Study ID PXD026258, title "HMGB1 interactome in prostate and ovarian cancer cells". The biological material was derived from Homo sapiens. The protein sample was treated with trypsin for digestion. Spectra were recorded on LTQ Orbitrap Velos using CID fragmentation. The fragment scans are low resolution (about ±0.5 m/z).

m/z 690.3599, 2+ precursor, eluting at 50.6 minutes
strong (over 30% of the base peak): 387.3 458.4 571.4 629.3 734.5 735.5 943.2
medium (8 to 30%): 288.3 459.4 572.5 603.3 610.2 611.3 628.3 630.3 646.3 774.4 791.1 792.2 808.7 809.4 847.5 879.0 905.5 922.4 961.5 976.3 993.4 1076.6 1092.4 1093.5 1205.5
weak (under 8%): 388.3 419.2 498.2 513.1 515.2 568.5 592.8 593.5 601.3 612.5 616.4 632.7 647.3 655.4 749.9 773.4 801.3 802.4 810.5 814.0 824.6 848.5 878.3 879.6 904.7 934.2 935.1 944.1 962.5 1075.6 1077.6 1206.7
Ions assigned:
y2: 288.3
y3: 387.3
y4: 458.4
y5: 571.4
y6: 734.5
y7: 847.5
y8: 961.5
y9: 1076.6
y10^2: 603.3
b4: 419.2
b6: 646.3
b7: 809.4
b8: 922.4
b9: 993.4
b10: 1092.4
b5-H2O: 515.2
b6-H2O: 628.3
b6-NH3: 629.3
b7-NH3: 792.2
b8-NH3: 905.5
b10-NH3: 1075.6
b11 or y10: 1205.5
y3 M+1: 388.3
y4 M+1: 459.4
y5 M+1: 572.5
b6-NH3 M+1: 630.3
b6 M+1: 647.3
y6 M+1: 735.5
b7 M+1: 810.5
y7 M+1: 848.5
y8 M+1: 962.5
y9 M+1: 1077.6
b10 M+1: 1093.5
Rank 1: SSEDNLYLAVLR
Match confidence: 99%
Chemical formula: C60H98N16O21
Precursor mass error: -2.9 ppm
Bonds covered: 9 of 11
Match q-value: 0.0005
Protein match: Isoform 4 of Plectin (PLEC, Q15149-4)
Position in protein: 20-31
Taxon: Homo sapiens
Measured neutral mass: 1378.705 Da
Specificity: one end was not made by the enzyme
Stretches of unproven order: L11-R12